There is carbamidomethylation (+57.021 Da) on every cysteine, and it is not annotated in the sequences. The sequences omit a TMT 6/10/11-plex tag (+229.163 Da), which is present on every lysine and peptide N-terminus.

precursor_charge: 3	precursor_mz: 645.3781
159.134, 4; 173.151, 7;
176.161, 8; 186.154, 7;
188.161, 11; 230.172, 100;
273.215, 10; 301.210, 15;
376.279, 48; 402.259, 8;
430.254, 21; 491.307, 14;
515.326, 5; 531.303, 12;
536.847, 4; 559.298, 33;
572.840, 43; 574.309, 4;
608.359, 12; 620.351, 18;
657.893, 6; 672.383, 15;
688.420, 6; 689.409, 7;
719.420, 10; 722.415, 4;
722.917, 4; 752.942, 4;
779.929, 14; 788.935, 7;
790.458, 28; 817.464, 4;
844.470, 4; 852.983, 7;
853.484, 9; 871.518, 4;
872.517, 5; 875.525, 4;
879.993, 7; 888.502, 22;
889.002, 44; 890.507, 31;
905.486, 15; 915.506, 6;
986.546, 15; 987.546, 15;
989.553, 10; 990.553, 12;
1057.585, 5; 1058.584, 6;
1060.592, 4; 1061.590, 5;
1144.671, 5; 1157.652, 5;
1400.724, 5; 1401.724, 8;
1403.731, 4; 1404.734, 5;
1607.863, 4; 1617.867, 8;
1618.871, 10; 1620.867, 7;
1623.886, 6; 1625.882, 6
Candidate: AEELKDAVEDK, 0.99
Theoretical neutral mass: 1933.0977 Da
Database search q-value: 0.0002
Matched peaks: intact tag at 230.172 | a(1) at 273.215 | b(1) at 301.210 | y(1) at 376.279 | a(2) at 402.259 | b(2) at 430.254 | y(2) at 491.307 | b(5)(2+) at 515.326 | a(3) at 531.303 | b(3) at 559.298 | b(6)(2+) at 572.840 | b(7)(2+) at 608.359 | y(3) at 620.351 | b(8)(2+) at 657.893 | b(4) at 672.383 | y(8)(2+) at 688.420 | y(4) at 719.420 | b(9)(2+) at 722.415 | b(9)(2+) isotope at 722.917 | y(9)(2+) at 752.942 | b(10)(2+) at 779.929 | y(5) at 790.458 | y(10)(2+) at 817.464 | y(6) at 905.486 | b(6) at 1144.671

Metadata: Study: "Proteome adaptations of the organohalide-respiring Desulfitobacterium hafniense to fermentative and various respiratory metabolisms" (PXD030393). Taxon: Desulfitobacterium hafniense DCB-2. The protease used was trypsin. How were the spectra acquired? On Orbitrap Fusion Lumos, using HCD.